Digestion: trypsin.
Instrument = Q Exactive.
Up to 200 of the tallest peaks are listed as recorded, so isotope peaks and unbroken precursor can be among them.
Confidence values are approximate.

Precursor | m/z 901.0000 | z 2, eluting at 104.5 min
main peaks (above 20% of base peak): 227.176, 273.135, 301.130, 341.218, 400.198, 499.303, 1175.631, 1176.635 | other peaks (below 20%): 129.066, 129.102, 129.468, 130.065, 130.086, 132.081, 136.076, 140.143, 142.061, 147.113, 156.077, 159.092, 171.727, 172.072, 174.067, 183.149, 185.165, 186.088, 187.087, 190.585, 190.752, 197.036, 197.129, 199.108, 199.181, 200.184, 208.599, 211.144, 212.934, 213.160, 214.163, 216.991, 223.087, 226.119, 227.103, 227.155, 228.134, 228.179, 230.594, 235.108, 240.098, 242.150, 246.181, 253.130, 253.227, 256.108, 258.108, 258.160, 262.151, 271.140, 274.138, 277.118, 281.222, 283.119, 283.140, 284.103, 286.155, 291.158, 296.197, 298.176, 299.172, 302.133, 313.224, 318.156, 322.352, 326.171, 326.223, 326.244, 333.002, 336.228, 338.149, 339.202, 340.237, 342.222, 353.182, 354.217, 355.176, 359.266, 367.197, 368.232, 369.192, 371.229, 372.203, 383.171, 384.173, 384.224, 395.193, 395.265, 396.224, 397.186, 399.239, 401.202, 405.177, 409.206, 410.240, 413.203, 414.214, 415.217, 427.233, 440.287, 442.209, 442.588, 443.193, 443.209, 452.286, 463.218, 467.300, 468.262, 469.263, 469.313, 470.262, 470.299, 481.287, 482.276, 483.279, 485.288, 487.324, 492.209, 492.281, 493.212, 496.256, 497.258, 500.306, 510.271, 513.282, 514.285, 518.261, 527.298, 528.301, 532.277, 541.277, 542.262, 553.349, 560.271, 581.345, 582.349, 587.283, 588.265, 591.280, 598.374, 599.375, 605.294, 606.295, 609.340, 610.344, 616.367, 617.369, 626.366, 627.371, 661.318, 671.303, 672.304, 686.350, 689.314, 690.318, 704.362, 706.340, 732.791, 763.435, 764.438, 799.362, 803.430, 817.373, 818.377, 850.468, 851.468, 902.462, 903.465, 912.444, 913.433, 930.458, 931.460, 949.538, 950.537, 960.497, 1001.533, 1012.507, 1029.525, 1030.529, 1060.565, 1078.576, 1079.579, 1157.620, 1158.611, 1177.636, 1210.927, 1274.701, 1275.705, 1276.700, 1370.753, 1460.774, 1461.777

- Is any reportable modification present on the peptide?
  No.

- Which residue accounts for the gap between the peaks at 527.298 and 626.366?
  Gap of 99.068 observed, consistent with residue mass 99.068 for valine (V).

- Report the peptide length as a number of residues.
  Residues: 15.

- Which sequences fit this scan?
  LLNWVPEVSFEQLVK, confident

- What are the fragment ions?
  129.102 = y1-H2O; 130.086 = y1-NH3; 147.113 = y1; 159.092 = imm W; 185.165 = internal LV-CO; 197.129 = internal VP; 199.108 = internal PE-CO; 199.181 = a2; 200.184 = a2 iso1; 213.160 = internal LV; 214.163 = internal LV iso1; 227.103 = internal PE; 227.176 = b2; 228.134 = internal LN; 228.179 = b2 iso1; 235.108 = internal SF; 240.098 = internal EQ-H2O; 242.150 = internal QL; 246.181 = y2; 258.108 = internal EQ; 258.160 = internal WV-CO; 273.135 = internal NW-CO; 274.138 = internal NW-CO iso1; 277.118 = internal FE; 286.155 = internal WV; 301.130 = internal NW; 302.133 = internal NW iso1; 313.224 = a3; 326.171 = internal VPE; 341.218 = b3; 342.222 = b3 iso1; 359.266 = y3; 400.198 = internal NWV; 401.202 = internal NWV iso1; 405.177 = internal FEQ; 413.203 = internal PEVS; 414.214 = internal LNW; 415.217 = internal LNW iso1; 463.218 = internal EVSF; 469.313 = y4-H2O; 470.262 = internal EQLV; 470.299 = y4-NH3; 487.324 = y4; 492.209 = internal SFEQ; 493.212 = internal SFEQ iso1; 499.303 = a4; 500.306 = a4 iso1; 510.271 = b4-NH3; 513.282 = internal LNWV; 514.285 = internal LNWV iso1; 518.261 = internal FEQL; 527.298 = b4; 528.301 = b4 iso1; 560.271 = internal PEVSF; 598.374 = a5; 599.375 = a5 iso1; 609.340 = b5-NH3; 610.344 = b5-NH3 iso1; 616.367 = y5; 617.369 = y5 iso1; 626.366 = b5; 627.371 = b5 iso1; 689.314 = internal PEVSFE; 690.318 = internal PEVSFE iso1; 763.435 = y6; 764.438 = y6 iso1; 850.468 = y7; 851.468 = y7 iso1; 949.538 = y8; 950.537 = y8 iso1; 1060.565 = y9-H2O; 1078.576 = y9; 1079.579 = y9 iso1; 1157.620 = y10-H2O; 1158.611 = y10-NH3; 1175.631 = y10; 1176.635 = y10 iso1; 1177.636 = y10 iso2; 1274.701 = y11; 1275.705 = y11 iso1; 1276.700 = y11 iso2; 1460.774 = y12; 1461.777 = y12 iso1

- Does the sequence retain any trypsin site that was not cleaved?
  No missed cleavages.

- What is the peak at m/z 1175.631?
  The peak at m/z 1175.631 comes from y10, that is, the last 10 residues (PEVSFEQLVK), charge 1+.